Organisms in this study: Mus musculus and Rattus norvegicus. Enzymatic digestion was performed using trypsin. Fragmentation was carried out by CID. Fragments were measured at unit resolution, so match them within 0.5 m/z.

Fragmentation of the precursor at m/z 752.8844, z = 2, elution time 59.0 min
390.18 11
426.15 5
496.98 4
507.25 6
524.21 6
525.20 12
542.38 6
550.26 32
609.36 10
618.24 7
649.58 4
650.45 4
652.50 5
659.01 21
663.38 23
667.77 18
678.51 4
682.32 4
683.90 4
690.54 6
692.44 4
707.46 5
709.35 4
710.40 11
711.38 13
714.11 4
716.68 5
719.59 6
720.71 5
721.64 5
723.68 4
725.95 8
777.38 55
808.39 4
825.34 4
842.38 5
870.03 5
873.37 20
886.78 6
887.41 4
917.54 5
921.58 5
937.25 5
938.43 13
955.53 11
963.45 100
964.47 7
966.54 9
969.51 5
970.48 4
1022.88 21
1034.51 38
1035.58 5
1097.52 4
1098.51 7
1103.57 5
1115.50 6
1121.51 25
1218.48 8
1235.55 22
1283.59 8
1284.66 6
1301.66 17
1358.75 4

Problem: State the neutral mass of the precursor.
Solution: Take the m/z, subtract 1.00728, multiply what remains by 2, and you get 1503.754 Da.

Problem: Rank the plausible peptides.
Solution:
* GLVNSAWNLC(+57.02)SVGK (confidence 99%)

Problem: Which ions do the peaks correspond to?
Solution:
* 963.45 = y8+
* 777.38 = y7+
* 1034.51 = y9+
* 550.26 = y5+
* 1121.51 = y10+
* 663.38 = y6+
* 1235.55 = y11+
* 659.01 = y12-H2O++
* 667.77 = y12++
* 1301.66 = b12+
* 938.43 = b9-NH3+
* 711.38 = b7-NH3+
* 525.20 = b6-NH3+
* 390.18 = y4+
* 955.53 = b9+
* 710.40 = b7-H2O+
* 609.36 = y11-H2O++
* 1283.59 = b12-H2O+
* 1218.48 = y11-NH3+
* 1098.51 = b10-NH3+
* 964.47 = y8+ M+1
* 542.38 = b6+
* 524.21 = b6-H2O+
* 1115.50 = b10+
* 1103.57 = y10-H2O+
* 842.38 = b8+
* 1035.58 = y9+ M+1
* 825.34 = b8-NH3+
* 1097.52 = b10-H2O+
* 1358.75 = b13+

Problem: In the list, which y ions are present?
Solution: y4, y5, y6, y7, y8, y9, y10, y11 and y12.

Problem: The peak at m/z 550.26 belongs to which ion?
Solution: m/z 550.26 corresponds to y5+, i.e. the last 5 residues (CSVGK), charge 1+.

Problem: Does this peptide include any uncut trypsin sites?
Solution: None were missed.

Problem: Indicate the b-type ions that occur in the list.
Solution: b6, b8, b9, b10, b12 and b13.